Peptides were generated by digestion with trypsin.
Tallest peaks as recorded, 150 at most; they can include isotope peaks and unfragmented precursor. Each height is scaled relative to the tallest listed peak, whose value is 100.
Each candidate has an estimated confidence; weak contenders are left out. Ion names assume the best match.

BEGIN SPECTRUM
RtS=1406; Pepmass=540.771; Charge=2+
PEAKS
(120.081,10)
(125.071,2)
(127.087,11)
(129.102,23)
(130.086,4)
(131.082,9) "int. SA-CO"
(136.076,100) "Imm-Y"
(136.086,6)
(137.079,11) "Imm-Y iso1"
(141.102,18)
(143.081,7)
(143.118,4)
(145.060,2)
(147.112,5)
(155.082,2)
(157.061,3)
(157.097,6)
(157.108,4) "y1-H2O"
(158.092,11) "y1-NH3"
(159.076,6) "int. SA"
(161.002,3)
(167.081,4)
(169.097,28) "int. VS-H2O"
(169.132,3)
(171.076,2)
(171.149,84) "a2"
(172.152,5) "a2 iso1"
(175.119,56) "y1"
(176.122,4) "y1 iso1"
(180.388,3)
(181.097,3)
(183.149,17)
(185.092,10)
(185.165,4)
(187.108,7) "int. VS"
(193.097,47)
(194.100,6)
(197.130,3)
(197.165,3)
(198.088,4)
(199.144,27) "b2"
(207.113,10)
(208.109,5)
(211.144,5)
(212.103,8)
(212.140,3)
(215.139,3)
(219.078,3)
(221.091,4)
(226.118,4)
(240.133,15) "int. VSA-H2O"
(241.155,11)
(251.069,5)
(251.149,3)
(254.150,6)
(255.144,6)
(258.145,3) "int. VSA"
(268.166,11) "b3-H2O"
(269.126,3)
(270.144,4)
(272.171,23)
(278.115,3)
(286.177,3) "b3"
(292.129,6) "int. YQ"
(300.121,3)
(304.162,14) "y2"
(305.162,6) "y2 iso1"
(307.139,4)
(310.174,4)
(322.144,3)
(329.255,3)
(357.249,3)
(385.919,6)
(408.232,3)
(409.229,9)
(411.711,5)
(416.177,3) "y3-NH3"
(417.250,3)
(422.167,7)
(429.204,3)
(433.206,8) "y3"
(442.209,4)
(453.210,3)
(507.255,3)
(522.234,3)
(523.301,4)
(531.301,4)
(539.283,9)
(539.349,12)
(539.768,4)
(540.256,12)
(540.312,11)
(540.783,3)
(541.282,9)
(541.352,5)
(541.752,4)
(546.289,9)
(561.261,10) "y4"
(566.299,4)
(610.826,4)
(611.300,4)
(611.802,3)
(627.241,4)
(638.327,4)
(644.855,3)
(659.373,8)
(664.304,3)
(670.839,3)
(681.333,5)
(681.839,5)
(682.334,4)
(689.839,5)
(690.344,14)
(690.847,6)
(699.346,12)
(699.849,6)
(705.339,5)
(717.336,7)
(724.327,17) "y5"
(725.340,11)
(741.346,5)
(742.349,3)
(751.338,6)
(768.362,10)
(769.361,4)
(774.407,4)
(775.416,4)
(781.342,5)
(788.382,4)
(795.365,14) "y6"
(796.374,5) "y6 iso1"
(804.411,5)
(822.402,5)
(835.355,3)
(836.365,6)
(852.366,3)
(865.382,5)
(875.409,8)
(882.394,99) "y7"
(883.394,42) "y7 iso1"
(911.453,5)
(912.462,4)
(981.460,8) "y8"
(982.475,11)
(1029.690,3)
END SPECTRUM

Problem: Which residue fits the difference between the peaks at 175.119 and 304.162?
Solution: The gap comes to 129.043. The residue that fits is glutamate (E), residue mass 129.043.

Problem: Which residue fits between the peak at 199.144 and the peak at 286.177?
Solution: It works out to 87.033, which fits serine (S) (residue mass 87.032).

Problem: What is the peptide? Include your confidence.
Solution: VVSAYQEER
Match confidence: high
Close rivals: -

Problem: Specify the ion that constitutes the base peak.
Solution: m/z 136.076 is due to Imm-Y, that is, the immonium ion of tyrosine.